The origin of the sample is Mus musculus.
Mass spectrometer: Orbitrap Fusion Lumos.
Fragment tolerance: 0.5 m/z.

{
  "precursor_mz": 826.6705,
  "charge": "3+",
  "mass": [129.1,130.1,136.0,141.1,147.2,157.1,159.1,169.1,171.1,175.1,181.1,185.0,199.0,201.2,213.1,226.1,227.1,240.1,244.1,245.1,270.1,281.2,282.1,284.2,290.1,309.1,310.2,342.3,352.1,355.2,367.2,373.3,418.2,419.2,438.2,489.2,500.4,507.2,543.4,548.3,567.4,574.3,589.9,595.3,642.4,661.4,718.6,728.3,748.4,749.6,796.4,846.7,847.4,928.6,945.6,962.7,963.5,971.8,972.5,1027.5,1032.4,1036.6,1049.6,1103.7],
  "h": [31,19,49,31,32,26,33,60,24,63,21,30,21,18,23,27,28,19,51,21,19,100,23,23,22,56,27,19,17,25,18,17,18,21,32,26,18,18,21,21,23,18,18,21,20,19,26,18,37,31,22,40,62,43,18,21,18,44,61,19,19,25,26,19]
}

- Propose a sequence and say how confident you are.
  [Gln->pyro-Glu]-QGS[Phospho]AESYTSRPSDSDVSLEEDR
Certainty: 98%
Other possibilities: none found

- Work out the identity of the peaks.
  136.0 -> imm. Y, 141.1 -> a2, 157.1 -> y1-H2O, 169.1 -> b2, 175.1 -> y1, 290.1 -> y2, 309.1 -> b4-H3PO4, 419.2 -> y3, 438.2 -> b5-H3PO4, 548.3 -> y4, 661.4 -> y5, 748.4 -> y6, 796.4 -> y14^2, 846.7 -> y15^2, 847.4 -> y7, 928.6 -> y16^2, 971.8 -> y17^2, 1032.4 -> b10-H3PO4 or y9-NH3, 1036.6 -> y18^2, 1049.6 -> y9, 1103.7 -> b21-H3PO4^2

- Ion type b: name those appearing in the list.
  b2.